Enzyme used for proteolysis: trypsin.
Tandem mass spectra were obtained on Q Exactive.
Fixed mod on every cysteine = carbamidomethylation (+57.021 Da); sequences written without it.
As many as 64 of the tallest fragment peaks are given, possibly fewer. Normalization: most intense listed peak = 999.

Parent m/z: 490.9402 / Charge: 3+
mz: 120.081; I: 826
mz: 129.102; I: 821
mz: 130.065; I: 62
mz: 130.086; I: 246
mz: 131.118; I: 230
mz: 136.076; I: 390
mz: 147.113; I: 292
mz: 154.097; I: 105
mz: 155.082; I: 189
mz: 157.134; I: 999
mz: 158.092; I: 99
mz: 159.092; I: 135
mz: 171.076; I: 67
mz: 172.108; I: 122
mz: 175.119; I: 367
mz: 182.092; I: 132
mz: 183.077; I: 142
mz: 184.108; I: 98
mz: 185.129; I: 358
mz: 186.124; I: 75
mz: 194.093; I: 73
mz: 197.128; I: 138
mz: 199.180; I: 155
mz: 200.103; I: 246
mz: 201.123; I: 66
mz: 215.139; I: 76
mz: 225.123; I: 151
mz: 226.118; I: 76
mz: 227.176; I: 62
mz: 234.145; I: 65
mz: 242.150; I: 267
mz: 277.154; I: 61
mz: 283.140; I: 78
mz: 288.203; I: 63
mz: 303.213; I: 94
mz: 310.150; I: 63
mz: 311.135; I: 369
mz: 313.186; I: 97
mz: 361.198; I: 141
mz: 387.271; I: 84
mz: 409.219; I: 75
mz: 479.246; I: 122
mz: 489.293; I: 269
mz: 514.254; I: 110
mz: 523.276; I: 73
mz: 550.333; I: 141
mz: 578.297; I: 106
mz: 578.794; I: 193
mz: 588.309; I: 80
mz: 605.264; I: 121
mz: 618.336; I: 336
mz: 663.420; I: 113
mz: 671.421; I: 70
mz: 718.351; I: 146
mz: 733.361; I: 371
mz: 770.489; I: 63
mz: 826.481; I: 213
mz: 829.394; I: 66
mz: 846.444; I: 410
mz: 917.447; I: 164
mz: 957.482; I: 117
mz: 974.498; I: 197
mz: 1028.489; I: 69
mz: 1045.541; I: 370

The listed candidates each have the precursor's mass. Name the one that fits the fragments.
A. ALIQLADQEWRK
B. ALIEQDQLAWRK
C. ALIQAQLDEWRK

C: ALIQAQLDEWRK. Matched fragment ions of the b and y series: 7 for A, 4 for B and 10 for C.

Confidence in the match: 0.99
Peak identities:
147.113 → y_1
303.213 → y_2
489.293 → y_3
618.336 → y_4
733.361 → y_5
846.444 → y_6
974.498 → y_7
1045.541 → y_8
523.276 → y_8²⁺
185.129 → b_2
129.102 → y_1-H2O
130.086 → y_1-NH3
957.482 → y_7-NH3
479.246 → y_7-NH3²⁺
578.297 → y_9-H2O²⁺
578.794 → y_9-NH3²⁺
157.134 → a_2
313.186 → internal IQA
159.092 → imm(W)
Likely interfering peptide: KTDGSFAEDGKYIYVLR (4+), giving y_1 175.119, y_2 288.203, y_3 387.271, y_4 550.333, y_5 663.420, y_6 826.481